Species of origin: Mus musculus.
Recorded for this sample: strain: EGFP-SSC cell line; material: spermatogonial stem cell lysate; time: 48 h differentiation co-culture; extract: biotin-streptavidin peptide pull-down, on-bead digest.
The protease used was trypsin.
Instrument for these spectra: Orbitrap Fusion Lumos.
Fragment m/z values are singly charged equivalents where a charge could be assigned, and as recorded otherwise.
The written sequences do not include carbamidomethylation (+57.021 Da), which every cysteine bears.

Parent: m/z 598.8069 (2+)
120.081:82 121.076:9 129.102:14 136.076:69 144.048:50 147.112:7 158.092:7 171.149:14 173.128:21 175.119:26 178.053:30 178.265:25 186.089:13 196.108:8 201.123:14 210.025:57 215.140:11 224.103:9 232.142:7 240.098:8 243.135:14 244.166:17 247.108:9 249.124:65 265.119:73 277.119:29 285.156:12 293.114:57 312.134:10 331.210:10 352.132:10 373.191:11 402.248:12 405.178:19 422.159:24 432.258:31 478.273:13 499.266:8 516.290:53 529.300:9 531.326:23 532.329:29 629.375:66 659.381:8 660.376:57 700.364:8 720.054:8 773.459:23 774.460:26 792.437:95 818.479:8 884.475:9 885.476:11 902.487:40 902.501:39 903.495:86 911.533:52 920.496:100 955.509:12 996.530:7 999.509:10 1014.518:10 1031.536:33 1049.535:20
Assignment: FEQYINNLR (confidence 99%)
Modified residues: none; Precursor error: +0.6 ppm; Matched intensity: 39%; Bonds covered: 7 of 8; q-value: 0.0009; Neutral mass: 1195.599 Da; Order not fixed by the main ion series: N7-L8
Ion assignments: y7 920.496; y6 792.437; imm. F 120.081; imm. Y 136.076; y5 629.375; a2 249.124; y4 516.290; y8-H2O 1031.536; b2 277.119; y1 175.119; y8 1049.535; b3 405.178; y3 402.248; y4-NH3 499.266; y1-NH3 158.092